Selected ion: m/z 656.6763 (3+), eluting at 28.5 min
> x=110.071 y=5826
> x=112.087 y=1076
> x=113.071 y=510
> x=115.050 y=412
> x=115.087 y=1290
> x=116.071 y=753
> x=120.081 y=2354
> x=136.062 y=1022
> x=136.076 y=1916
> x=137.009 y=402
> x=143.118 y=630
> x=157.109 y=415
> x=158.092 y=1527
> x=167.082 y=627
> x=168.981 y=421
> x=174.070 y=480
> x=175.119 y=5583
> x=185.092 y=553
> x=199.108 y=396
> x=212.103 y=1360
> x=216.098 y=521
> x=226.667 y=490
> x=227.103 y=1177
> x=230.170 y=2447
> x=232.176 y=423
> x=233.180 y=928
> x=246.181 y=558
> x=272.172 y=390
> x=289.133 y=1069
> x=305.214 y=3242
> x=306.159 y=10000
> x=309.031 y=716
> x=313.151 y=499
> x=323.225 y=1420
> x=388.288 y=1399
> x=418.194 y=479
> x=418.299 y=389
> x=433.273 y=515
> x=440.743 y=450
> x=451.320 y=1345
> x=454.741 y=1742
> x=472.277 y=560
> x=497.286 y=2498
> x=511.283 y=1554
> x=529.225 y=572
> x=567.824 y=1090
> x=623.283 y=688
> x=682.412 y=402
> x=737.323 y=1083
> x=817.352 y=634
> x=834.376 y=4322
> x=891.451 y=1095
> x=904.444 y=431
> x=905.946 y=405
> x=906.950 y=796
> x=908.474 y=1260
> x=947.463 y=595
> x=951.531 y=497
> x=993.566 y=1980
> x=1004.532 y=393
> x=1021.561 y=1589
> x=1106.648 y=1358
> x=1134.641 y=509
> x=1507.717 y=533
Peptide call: (+304.21)-RSESSGILPNTTDMR
Conf.: 99%
Next best: -
PTMs: a TMTpro tag on the N-terminus | Chemical formula: C74[13C]7H139N23[15N]2O29S | Precursor mass error: +0.2 ppm | From protein: A-kinase anchor protein 1, mitochondrial (AKAP1, Q92667) | Position in protein: 104-118 | Protein's organism: Homo sapiens | Precursor neutral mass: 1967.007 Da | Order not fixed by the main ion series: S2-G6, T11-D13
Ions assigned:
- imm(R-NH3), 112.09
- y1-H2O, 157.11
- y1-NH3, 158.09
- y1, 175.12
- PN internal, 212.10
- NT internal, 216.10
- y2-NH3, 289.13
- tag ion, 305.21
- y2, 306.16
- PNT internal, 313.15
- b6++, 454.74
- b7++, 511.28
- PNTTD internal, 529.23
- b8++, 567.82
- y5, 623.28
- y6, 737.32
- y7-NH3, 817.35
- y7, 834.38
- b6-NH3, 891.45
- b6, 908.47
- y8, 947.46
- a7, 993.57
- b7-NH3, 1004.53
- b7, 1021.56
- a8, 1106.65
- b8, 1134.64
- y14, 1507.72

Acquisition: Source species: Homo sapiens. Conditions of this sample: strain: LNCaP; material: nuclear lysate. Proteins were digested with trypsin. Peptides were fragmented with HCD and the spectra were recorded on Orbitrap Exploris 480.